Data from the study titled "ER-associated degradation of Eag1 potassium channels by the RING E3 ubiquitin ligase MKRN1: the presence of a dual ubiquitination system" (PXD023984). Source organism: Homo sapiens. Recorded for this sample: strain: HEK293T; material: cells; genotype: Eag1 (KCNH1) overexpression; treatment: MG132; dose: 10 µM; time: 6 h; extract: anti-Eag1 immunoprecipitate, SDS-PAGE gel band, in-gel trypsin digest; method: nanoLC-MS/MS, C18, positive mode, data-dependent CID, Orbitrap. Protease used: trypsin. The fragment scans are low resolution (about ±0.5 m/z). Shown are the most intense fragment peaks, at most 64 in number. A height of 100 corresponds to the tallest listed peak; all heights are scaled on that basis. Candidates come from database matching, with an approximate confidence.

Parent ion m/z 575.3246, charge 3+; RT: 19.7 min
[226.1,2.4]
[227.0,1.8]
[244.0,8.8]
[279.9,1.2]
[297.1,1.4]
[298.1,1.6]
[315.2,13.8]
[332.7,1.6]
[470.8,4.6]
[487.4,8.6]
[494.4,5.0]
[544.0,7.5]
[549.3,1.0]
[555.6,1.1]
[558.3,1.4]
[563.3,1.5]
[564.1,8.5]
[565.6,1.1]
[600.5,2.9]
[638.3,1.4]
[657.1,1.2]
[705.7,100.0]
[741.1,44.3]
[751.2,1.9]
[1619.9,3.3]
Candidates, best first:
* NEAPLILPPDHPVRR 99%
PTMs: none
Monoisotopic mass: 1722.9529 Da
Mass error: -0.6 ppm
Matched intensity: 87%
Backbone bonds with an ion: 5 of 14
Source protein: Voltage-gated delayed rectifier potassium channel KCNH1 (KCNH1, O95259)
Protein positions: 725-739
Measured neutral mass: 1722.952 Da
Interpreted peaks: 705.7 [y12^2] | 741.1 [y13^2] | 315.2 [b3] | 244.0 [b2] | 487.4 [y8^2] | 544.0 [y9^2] | 494.4 [y13^3] | 470.8 [y12^3] | 600.5 [y10^2] | 226.1 [b2-18] | 638.3 [b6]